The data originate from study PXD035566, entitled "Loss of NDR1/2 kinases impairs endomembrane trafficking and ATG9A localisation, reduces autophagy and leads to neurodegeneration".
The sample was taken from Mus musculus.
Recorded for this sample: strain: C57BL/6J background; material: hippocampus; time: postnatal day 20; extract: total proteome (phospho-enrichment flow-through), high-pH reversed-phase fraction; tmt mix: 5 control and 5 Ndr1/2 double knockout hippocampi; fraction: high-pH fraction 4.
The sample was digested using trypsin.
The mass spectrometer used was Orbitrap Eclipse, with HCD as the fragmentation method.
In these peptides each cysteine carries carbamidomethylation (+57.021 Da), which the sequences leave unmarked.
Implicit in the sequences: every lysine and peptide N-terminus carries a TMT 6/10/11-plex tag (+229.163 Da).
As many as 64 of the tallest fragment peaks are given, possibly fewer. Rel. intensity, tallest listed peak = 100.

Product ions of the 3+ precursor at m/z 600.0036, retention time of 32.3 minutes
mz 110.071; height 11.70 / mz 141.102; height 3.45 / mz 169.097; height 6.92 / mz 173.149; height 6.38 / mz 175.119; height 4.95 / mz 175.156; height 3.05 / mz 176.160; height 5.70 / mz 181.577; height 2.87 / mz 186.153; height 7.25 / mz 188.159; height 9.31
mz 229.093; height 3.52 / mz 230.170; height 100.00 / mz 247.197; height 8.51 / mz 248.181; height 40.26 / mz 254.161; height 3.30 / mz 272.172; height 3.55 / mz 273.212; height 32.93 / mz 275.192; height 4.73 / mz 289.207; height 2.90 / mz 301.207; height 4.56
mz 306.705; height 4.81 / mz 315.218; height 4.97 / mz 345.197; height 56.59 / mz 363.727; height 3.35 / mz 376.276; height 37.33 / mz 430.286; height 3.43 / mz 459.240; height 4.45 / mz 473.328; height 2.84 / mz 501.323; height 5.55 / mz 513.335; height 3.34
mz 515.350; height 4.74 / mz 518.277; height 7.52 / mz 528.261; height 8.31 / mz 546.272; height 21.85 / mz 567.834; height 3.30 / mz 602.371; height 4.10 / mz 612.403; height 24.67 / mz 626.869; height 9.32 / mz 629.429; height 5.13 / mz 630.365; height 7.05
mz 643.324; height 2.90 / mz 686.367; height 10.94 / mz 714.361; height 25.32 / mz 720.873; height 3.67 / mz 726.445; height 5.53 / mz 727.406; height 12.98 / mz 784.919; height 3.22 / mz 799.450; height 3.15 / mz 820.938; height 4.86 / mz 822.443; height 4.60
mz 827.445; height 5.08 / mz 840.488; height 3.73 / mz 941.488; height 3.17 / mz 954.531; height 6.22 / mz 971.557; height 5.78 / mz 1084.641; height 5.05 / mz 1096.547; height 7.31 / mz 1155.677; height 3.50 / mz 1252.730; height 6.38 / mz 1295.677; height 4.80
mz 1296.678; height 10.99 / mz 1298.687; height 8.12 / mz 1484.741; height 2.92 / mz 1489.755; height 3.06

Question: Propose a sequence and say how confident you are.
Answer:
#1 N(deam)GGSPALNNNPRK: 99%

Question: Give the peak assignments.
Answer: 141.102 [PA-CO internal]; 169.097 [PA internal]; 229.093 [NN internal]; 230.170 [tag ion]; 254.161 [PR internal]; 306.705 [y3-NH3 2+]; 315.218 [y3 2+]; 345.197 [b1]; 363.727 [y4-NH3 2+]; 376.276 [y1]; 459.240 [b3]; 515.350 [y2-NH3]; 518.277 [a4]; 528.261 [b4-H2O]; 546.272 [b4]; 612.403 [y3-NH3]; 626.869 [y9 2+]; 629.429 [y3]; 643.324 [b5]; 686.367 [a6]; 714.361 [b6]; 726.445 [y4-NH3]; 727.406 [y12 2+]; 799.450 [a7]; 827.445 [b7]; 840.488 [y5-NH3]; 941.488 [b8]; 954.531 [y6-NH3]; 971.557 [y6]; 1084.641 [y7]; 1155.677 [y8]; 1252.730 [y9]

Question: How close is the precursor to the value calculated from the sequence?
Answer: Computed m/z 600.0039, giving -0.5 ppm error.